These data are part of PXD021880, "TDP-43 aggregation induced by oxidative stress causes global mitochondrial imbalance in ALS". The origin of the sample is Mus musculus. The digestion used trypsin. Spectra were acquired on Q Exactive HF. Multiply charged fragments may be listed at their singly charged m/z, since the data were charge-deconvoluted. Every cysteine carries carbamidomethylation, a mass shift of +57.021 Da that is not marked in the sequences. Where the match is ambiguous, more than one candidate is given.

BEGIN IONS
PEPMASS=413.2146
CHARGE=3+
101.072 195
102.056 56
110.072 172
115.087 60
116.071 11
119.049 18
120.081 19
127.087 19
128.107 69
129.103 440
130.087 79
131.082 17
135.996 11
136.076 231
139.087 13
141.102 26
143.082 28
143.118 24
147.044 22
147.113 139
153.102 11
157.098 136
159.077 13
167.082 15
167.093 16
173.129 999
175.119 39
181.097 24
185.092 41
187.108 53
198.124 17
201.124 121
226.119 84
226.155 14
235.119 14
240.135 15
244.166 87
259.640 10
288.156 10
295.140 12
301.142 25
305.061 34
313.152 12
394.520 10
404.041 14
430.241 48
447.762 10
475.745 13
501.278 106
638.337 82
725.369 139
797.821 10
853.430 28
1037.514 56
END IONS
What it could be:
* TVSPQSHASRPA - 99%
Calculated monoisotopic mass: 1236.6211 Da; Precursor mass error: +0.7 ppm; Bonds covered: 8 of 11; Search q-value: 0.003; Protein match: Splicing factor, arginine/serine-rich 19 (Scaf1, Q5U4C3); Location: 160-171; Protein's organism: Mus musculus; Measured neutral mass: 1236.622 Da; Peptide ends: one end was not made by the enzyme
What each peak is: Imm-Q = 101.072; Imm-H = 110.072; int AS-CO = 131.082; int SP-CO = 157.098; int AS = 159.077; int SP-H2O = 167.082; a(2) = 173.129; int SP = 185.092; y(2) = 187.108; int PQ-CO = 198.124; b(2) = 201.124; int PQ = 226.119; b(3) = 288.156; int SPQ-H2O = 295.140; int SPQ = 313.152; y(4) = 430.241; y(9) 2+ = 475.745; y(5) = 501.278; y(6) = 638.337; y(7) = 725.369; y(8) = 853.430; y(10) = 1037.514